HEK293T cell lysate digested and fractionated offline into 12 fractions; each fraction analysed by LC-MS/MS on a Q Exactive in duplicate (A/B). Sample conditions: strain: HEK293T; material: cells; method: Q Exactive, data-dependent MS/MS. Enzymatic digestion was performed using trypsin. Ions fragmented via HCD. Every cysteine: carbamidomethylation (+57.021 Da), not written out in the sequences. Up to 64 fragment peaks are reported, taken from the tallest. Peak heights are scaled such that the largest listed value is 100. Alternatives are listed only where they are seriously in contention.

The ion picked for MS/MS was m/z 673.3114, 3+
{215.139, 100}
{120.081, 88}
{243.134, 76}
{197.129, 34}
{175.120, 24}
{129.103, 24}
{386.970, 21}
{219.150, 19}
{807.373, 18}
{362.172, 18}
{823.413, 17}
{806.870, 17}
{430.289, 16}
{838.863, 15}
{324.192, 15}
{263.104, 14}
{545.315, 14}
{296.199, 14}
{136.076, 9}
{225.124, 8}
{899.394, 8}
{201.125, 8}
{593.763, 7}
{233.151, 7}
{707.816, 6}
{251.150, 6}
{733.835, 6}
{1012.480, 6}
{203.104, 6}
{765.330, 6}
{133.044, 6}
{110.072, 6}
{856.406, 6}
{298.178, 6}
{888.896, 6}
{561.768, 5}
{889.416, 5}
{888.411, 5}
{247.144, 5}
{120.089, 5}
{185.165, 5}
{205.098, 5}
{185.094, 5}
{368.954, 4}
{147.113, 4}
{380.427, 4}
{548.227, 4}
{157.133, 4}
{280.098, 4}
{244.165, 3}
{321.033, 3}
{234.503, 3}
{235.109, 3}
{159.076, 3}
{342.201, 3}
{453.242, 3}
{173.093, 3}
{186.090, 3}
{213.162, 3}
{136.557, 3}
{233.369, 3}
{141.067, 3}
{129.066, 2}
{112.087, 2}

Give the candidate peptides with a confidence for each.
ELVFDIDM(ox)TDYDDVRR
ID confidence: very high

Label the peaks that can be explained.
112.087 (immonium R-NH3), 120.081 (immonium F), 136.076 (immonium Y), 175.120 (y1+), 185.165 (int LV-CO), 213.162 (int LV), 215.139 (a2+), 219.150 (int VF-CO), 225.124 (b2-H2O+), 235.109 (int FD-CO), 243.134 (b2+), 247.144 (int VF), 263.104 (int FD), 324.192 (b3-H2O+), 342.201 (b3+), 362.172 (int VFD), 430.289 (y3+), 545.315 (y4+), 593.763 (y9++), 707.816 (y11++), 765.330 (y12++), 806.870 (y13-CH4SO++), 807.373 (y13-CH4SO++ isotope), 823.413 (y6+), 838.863 (y13++), 856.406 (y14-CH4SO++), 888.411 (y14++)

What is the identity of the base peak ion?
The signal at m/z 215.139 is annotated a2+: the first 2 residues (EL), charge 1+, minus CO.

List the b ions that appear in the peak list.
b2 and b3.

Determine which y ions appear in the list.
y1, y3, y4, y6, y9, y11, y12, y13 and y14.

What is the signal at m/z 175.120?
At m/z 175.120: y1+, corresponding to the last residue (R), charge 1+.